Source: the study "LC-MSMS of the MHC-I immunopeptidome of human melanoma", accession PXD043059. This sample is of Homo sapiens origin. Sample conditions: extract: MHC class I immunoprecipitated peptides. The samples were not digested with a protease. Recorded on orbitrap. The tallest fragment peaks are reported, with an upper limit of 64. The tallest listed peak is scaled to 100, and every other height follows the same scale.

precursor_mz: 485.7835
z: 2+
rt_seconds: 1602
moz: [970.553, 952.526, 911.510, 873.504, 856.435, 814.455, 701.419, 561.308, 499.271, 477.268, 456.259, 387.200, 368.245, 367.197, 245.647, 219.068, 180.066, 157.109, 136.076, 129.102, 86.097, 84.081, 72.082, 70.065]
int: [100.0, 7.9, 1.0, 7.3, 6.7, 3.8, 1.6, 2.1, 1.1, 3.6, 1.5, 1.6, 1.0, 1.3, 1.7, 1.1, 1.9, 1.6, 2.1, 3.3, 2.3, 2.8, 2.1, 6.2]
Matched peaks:
  367.197 y4
  561.308 y6
  814.455 y8
  701.419 b6
  245.647 b4-NH3^2+
  477.268 precursor-NH3^2+
  970.553 precursor
  70.065 imm(P)
Hits:
* RPRPPPPGP - 0.90
Mods: none | Molecular formula: C44H71N15O10 | Calculated mass: 969.5508 Da | Mass error: +1.7 ppm | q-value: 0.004 | Protein: Programmed cell death protein 7 (PDCD7, Q8N8D1) | Neutral mass: 969.552 Da | Stretches of unproven order: P2-R3, P7-P9